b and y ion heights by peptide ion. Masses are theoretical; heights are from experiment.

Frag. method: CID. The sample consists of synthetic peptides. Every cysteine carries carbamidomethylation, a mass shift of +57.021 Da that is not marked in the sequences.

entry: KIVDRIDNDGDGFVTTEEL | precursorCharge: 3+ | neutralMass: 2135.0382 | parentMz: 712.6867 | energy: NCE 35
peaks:
MZ=242.186|INT=1 (b(2))
MZ=261.145|INT=3 (y(2))
MZ=341.255|INT=1 (b(3))
MZ=363.237|INT=1 (b(6)++)
MZ=390.187|INT=2 (y(3))
MZ=420.751|INT=1 (b(7)++)
MZ=456.282|INT=1 (b(4))
MZ=477.772|INT=1 (b(8)++)
MZ=491.235|INT=4 (y(4))
MZ=535.285|INT=2 (b(9)++)
MZ=563.796|INT=2 (b(10)++)
MZ=592.282|INT=11 (y(5))
MZ=621.310|INT=4 (b(11)++)
MZ=691.351|INT=13 (y(6))
MZ=723.355|INT=10 (b(13)++)
MZ=725.467|INT=1 (b(6))
MZ=772.889|INT=26 (b(14)++)
MZ=823.413|INT=28 (b(15)++)
MZ=838.419|INT=3 (y(7))
MZ=840.494|INT=1 (b(7))
MZ=840.889|INT=1 (y(15)++)
MZ=873.936|INT=20 (b(16)++)
MZ=895.441|INT=3 (y(8))
MZ=898.403|INT=1 (y(16)++)
MZ=938.458|INT=68 (b(17)++)
MZ=947.937|INT=2 (y(17)++)
MZ=954.537|INT=1 (b(8))
MZ=1002.979|INT=100 (b(18)++)
MZ=1010.468|INT=1 (y(9))
MZ=1067.489|INT=1 (y(10))
MZ=1069.564|INT=1 (b(9))
MZ=1126.585|INT=1 (b(10))
MZ=1182.516|INT=1 (y(11))
MZ=1241.612|INT=1 (b(11))
MZ=1296.559|INT=1 (y(12))
MZ=1411.586|INT=1 (y(13))

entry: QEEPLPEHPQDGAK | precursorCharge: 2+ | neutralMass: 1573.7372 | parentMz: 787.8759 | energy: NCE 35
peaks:
MZ=258.108|INT=3 (b(2))
MZ=275.171|INT=17 (y(3))
MZ=376.688|INT=1 (y(7)++)
MZ=387.151|INT=9 (b(3))
MZ=390.198|INT=2 (y(4))
MZ=441.209|INT=1 (y(8)++)
MZ=480.725|INT=1 (b(8)++)
MZ=484.204|INT=1 (b(4))
MZ=489.736|INT=16 (y(9)++)
MZ=518.257|INT=3 (y(5))
MZ=529.251|INT=1 (b(9)++)
MZ=546.278|INT=2 (y(10)++)
MZ=593.280|INT=1 (b(10)++)
MZ=594.804|INT=42 (y(11)++)
MZ=597.288|INT=12 (b(5))
MZ=615.310|INT=41 (y(6))
MZ=650.794|INT=35 (b(11)++)
MZ=659.325|INT=16 (y(12)++)
MZ=679.305|INT=2 (b(12)++)
MZ=694.341|INT=1 (b(6))
MZ=714.823|INT=8 (b(13)++)
MZ=723.847|INT=3 (y(13)++)
MZ=752.369|INT=22 (y(7))
MZ=823.383|INT=3 (b(7))
MZ=881.411|INT=2 (y(8))
MZ=960.442|INT=19 (b(8))
MZ=978.464|INT=100 (y(9))
MZ=1057.495|INT=1 (b(9))
MZ=1091.548|INT=2 (y(10))
MZ=1185.553|INT=1 (b(10))
MZ=1188.601|INT=42 (y(11))
MZ=1300.580|INT=12 (b(11))
MZ=1317.643|INT=4 (y(12))
MZ=1357.602|INT=1 (b(12))
MZ=1428.639|INT=2 (b(13))
MZ=1446.686|INT=1 (y(13))

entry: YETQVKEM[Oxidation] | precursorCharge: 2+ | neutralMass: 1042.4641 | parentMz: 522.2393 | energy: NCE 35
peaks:
MZ=166.053|INT=23 (y(1))
MZ=293.113|INT=53 (b(2))
MZ=295.096|INT=8 (y(2))
MZ=325.663|INT=1 (y(5)++)
MZ=375.195|INT=10 (b(6)++)
MZ=376.186|INT=35 (y(6)++)
MZ=394.161|INT=14 (b(3))
MZ=423.191|INT=42 (y(3))
MZ=439.716|INT=81 (b(7)++)
MZ=440.708|INT=32 (y(7)++)
MZ=522.259|INT=1 (y(4))
MZ=621.288|INT=15 (b(5))
MZ=650.318|INT=19 (y(5))
MZ=749.383|INT=6 (b(6))
MZ=751.365|INT=100 (y(6))
MZ=878.425|INT=50 (b(7))
MZ=880.408|INT=4 (y(7))

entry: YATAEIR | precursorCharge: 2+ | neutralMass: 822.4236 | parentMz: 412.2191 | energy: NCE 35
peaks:
MZ=175.119|INT=2 (y(1))
MZ=235.108|INT=44 (b(2))
MZ=244.645|INT=1 (y(4)++)
MZ=288.203|INT=10 (y(2))
MZ=295.169|INT=5 (y(5)++)
MZ=330.687|INT=1 (y(6)++)
MZ=336.155|INT=10 (b(3))
MZ=407.193|INT=1 (b(4))
MZ=417.246|INT=5 (y(3))
MZ=488.283|INT=18 (y(4))
MZ=536.235|INT=2 (b(5))
MZ=589.330|INT=100 (y(5))
MZ=649.319|INT=1 (b(6))
MZ=660.367|INT=7 (y(6))

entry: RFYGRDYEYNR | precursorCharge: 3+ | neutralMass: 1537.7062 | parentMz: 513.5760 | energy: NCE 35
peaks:
MZ=145.085|INT=1 (y(2)++)
MZ=175.119|INT=26 (y(1))
MZ=234.124|INT=1 (b(3)++)
MZ=289.162|INT=5 (y(2))
MZ=304.177|INT=3 (b(2))
MZ=340.685|INT=20 (b(5)++)
MZ=398.198|INT=100 (b(6)++)
MZ=430.183|INT=19 (y(6)++)
MZ=452.225|INT=25 (y(3))
MZ=467.240|INT=20 (b(3))
MZ=508.233|INT=62 (y(7)++)
MZ=524.262|INT=12 (b(4))
MZ=544.251|INT=26 (b(8)++)
MZ=581.268|INT=14 (y(4))
MZ=618.276|INT=15 (y(9)++)
MZ=680.363|INT=3 (b(5))
MZ=682.805|INT=71 (b(10)++)
MZ=691.810|INT=25 (y(10)++)
MZ=744.331|INT=29 (y(5))
MZ=795.390|INT=1 (b(6))
MZ=859.358|INT=8 (y(6))
MZ=958.453|INT=1 (b(7))
MZ=1072.481|INT=1 (y(8))
MZ=1250.559|INT=1 (b(9))

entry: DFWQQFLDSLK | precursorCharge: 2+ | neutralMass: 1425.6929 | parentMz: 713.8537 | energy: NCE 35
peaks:
MZ=260.197|INT=3 (y(2))
MZ=263.103|INT=4 (b(2))
MZ=288.174|INT=1 (y(5)++)
MZ=347.229|INT=14 (y(3))
MZ=449.182|INT=21 (b(3))
MZ=462.256|INT=22 (y(4))
MZ=489.766|INT=2 (y(8)++)
MZ=575.340|INT=19 (y(5))
MZ=577.241|INT=16 (b(4))
MZ=582.806|INT=100 (y(9)++)
MZ=705.299|INT=69 (b(5))
MZ=722.408|INT=35 (y(6))
MZ=850.467|INT=43 (y(7))
MZ=852.367|INT=17 (b(6))
MZ=965.452|INT=16 (b(7))
MZ=978.525|INT=35 (y(8))
MZ=1080.479|INT=9 (b(8))
MZ=1164.605|INT=13 (y(9))
MZ=1167.510|INT=8 (b(9))
MZ=1280.595|INT=78 (b(10))